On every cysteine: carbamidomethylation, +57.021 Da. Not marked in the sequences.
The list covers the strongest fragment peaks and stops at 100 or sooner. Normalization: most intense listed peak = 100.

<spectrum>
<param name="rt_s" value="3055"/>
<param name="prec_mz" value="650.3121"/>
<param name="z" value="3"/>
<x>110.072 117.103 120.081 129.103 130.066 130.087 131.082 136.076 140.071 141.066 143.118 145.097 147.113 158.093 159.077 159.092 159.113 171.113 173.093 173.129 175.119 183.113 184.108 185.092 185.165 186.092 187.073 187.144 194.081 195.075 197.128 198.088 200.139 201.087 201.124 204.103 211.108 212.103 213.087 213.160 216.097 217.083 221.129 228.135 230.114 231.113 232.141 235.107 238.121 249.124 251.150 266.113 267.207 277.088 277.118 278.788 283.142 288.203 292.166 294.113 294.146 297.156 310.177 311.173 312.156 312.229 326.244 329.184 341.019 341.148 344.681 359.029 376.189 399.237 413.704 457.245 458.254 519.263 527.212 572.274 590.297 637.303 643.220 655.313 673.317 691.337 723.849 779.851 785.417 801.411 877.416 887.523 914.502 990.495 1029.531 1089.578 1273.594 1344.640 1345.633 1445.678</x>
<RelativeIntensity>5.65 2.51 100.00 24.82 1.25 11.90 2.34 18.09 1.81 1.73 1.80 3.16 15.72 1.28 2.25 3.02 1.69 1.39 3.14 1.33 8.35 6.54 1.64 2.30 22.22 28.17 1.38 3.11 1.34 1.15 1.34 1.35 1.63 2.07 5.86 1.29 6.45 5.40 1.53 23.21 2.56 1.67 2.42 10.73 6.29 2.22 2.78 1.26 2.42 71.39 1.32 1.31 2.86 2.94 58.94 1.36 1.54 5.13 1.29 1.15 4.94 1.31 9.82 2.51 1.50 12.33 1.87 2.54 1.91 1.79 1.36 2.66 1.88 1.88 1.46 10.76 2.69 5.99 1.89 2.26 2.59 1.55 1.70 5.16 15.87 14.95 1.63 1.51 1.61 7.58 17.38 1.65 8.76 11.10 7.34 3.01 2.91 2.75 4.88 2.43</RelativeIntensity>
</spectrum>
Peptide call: FEVQTAEDDLKTDFYK (0.99)
Theoretical neutral mass: 1947.9102 Da; Explained intensity: 60%; Bonds covered: 13 of 15; Residues the ladder does not order: F1-E2, E7-D8
Labelled peaks:
mz,ion
120.08,immonium F
129.10,y1-H2O
130.09,y1-NH3
136.08,immonium Y
145.10,internal TA-CO
147.11,y1
173.09,internal TA
200.14,internal VQ-CO
201.09,internal AE
212.10,internal QT-H2O
217.08,internal TD
228.14,internal VQ
230.11,internal QT
249.12,a2
277.12,b2
292.17,y2-H2O
310.18,y2
311.17,internal VQT-H2O
329.18,internal VQT
376.19,b3
457.25,y3
527.21,internal TDFY
572.27,y4
637.30,y10++
655.31,y5-H2O
673.32,y5
801.41,y6
914.50,y7
1029.53,y8
1273.59,y10
1344.64,y11
1445.68,y12

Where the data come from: Species: Homo sapiens. Fragmentation type: HCD.